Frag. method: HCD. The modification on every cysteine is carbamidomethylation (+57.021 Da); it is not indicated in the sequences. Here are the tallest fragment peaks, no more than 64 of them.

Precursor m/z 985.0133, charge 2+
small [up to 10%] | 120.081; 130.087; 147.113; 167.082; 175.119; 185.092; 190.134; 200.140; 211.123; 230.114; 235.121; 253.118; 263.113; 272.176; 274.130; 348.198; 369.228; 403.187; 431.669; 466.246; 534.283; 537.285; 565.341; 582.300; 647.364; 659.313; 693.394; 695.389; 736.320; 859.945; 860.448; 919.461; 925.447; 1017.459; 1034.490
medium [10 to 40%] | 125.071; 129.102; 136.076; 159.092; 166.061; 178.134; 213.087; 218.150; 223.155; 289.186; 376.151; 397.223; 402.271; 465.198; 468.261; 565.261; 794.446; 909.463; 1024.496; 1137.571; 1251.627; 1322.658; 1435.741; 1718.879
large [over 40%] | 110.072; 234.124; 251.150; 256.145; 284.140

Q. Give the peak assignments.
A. 110.072 -> imm H, 129.102 -> y1-H2O, 130.087 -> y1-NH3, 136.076 -> imm Y, 147.113 -> y1, 159.092 -> imm W, 200.140 -> y2-H2O, 218.150 -> y2, 223.155 -> a2, 230.114 -> internal-TQ, 235.121 -> internal-HP, 251.150 -> b2, 256.145 -> internal-PW-CO, 284.140 -> internal-PW, 289.186 -> y3, 348.198 -> b3, 397.223 -> internal-PWI, 402.271 -> y4, 468.261 -> internal-PWIA, 534.283 -> b4, 565.341 -> y5, 582.300 -> internal-PWIAN, 647.364 -> b5, 693.394 -> y6, 695.389 -> internal-PWIANI, 794.446 -> y7, 859.945 -> y15++, 860.448 -> y15++ 13C, 909.463 -> y8, 919.461 -> y16-H2O++, 1024.496 -> y9, 1137.571 -> y10, 1251.627 -> y11, 1322.658 -> y12, 1435.741 -> y13, 1718.879 -> y15

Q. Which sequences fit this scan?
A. LHPWIANIDDTQYLAAK (0.99)